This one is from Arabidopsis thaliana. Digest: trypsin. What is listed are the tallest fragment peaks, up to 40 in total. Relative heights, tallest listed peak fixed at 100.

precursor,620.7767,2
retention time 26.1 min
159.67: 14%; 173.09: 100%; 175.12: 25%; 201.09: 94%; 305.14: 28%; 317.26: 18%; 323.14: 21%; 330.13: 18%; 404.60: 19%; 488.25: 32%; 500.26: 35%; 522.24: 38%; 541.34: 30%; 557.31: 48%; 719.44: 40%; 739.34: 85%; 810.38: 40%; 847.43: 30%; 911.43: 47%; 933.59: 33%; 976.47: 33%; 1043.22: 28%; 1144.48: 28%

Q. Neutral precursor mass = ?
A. 1239.539 Da. Working: subtract the proton mass 1.00728 from the m/z, then multiply by 2.

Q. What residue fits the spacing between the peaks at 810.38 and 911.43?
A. gap=101.05; residue=threonine (T); residue mass=101.05

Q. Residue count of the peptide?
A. Length: 11 residues.

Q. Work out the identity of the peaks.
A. 175.12: y(1) +R; 739.34: y(6); 810.38: y(7) +A; 911.43: y(8) +T; 201.09: b(2) +AE; 330.13: b(3) +E; 847.43: y(8)-64; 976.47: y(9)-64; 173.09: a(2)

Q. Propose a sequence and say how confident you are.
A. AEETATM(ox)NTTR
Probability correct: 0.99

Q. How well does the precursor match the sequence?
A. The theoretical value, m/z 620.7773, yields a relative error of -1.0 ppm.